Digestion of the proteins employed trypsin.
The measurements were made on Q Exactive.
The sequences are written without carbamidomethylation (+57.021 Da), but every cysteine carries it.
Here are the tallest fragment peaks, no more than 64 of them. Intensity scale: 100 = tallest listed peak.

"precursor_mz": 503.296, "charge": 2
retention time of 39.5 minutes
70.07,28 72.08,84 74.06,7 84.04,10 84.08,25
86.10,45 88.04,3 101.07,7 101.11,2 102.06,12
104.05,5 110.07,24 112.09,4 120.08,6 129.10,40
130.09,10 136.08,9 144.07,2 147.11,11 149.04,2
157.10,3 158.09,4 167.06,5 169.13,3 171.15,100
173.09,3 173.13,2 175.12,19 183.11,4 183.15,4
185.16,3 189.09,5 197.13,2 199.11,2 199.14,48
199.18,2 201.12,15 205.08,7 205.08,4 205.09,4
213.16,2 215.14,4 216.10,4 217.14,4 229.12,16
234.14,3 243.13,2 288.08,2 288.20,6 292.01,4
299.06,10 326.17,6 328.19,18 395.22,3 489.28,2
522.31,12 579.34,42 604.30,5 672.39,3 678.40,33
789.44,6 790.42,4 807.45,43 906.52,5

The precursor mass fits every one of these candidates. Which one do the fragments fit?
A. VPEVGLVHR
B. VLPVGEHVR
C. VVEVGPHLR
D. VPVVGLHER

VVEVGPHLR, labeled C.

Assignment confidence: firm
Fragment matches:
171.15	a2
72.08	imm(V)
199.14	b2
86.10	imm(L/I)
807.45	y7
579.34	y5
129.10	internal-VG-CO
678.40	y6
70.07	imm(P)
110.07	imm(H)
175.12	y1
328.19	b3
229.12	internal-VE
201.12	internal-VE-CO
522.31	y4
102.06	imm(E)
84.04	imm(E-H2O)
789.44	y7-H2O
288.20	y2
906.52	y8
158.09	y1-NH3
112.09	imm(R-NH3)
790.42	y7-NH3
157.10	internal-VG
395.22	y7-H2O(2+)